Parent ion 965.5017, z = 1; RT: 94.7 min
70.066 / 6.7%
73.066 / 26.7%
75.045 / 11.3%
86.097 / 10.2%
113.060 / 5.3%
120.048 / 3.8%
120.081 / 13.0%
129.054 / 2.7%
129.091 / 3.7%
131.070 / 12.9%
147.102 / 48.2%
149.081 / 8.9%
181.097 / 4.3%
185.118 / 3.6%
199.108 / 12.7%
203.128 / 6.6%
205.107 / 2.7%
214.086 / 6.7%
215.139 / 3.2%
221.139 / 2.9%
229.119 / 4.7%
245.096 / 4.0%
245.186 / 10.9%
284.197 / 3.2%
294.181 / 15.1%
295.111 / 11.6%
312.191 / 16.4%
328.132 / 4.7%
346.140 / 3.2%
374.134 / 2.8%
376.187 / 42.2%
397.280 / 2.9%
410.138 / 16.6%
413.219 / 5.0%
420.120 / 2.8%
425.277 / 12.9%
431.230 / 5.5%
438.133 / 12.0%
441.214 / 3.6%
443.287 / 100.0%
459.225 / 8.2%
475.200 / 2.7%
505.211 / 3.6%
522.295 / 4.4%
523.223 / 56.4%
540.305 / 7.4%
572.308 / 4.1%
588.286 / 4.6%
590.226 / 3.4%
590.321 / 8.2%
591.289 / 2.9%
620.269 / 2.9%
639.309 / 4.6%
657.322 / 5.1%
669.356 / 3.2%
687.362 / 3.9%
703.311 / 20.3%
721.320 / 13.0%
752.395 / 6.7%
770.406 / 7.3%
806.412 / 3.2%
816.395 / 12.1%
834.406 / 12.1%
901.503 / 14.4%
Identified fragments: immonium P at 70.066; immonium L/I at 86.097; immonium F at 120.081; PT-H2O internal at 181.097; PT internal at 199.108; TI internal at 215.139; b2 at 229.119; M[+15.9949]P internal at 245.096; y2 at 245.186; PTI-H2O internal at 294.181; FM[+15.9949] internal at 295.111; PTI internal at 312.191; b3 at 376.187; DFM[+15.9949] internal at 410.138; y4-H2O at 425.277; y4 at 443.287; b4-CH4SO at 459.225; b4-H2O at 505.211; b4 at 523.223; y5-H2O at 572.308; y5 at 590.321; b5 at 620.269; b6-CH4SO at 657.322; b6-H2O at 703.311; b6 at 721.320; b7-CH4SO at 770.406; a7 at 806.412; b7-H2O at 816.395; b7 at 834.406; precursor-CH4SO at 901.503
Possible identities:
  IDFM[+15.9949]PTIL | 99%
Precursor error: +0.5 ppm; Explained intensity: 66%; Bonds covered: 6 of 7; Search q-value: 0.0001; Protein: DNA replication licensing factor MCM5 (MCM5, P33992); Protein's organism: Homo sapiens; Observed mass: 964.494 Da

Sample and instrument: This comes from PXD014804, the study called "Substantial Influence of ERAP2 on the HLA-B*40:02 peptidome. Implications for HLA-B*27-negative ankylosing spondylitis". The sample originates from Homo sapiens. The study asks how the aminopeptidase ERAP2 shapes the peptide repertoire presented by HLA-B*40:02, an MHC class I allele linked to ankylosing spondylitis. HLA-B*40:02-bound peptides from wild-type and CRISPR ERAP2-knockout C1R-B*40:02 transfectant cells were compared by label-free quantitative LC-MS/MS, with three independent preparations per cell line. Experimental condition: strain: HMy2.C1R transfected with HLA-B*40:02; material: B lymphoblastoid cells; extract: HLA class I-bound peptides (W6/32 immunoaffinity, acid elution). Keep in mind that nobody digested this sample with a protease before measuring it. Measured on Q Exactive (HCD).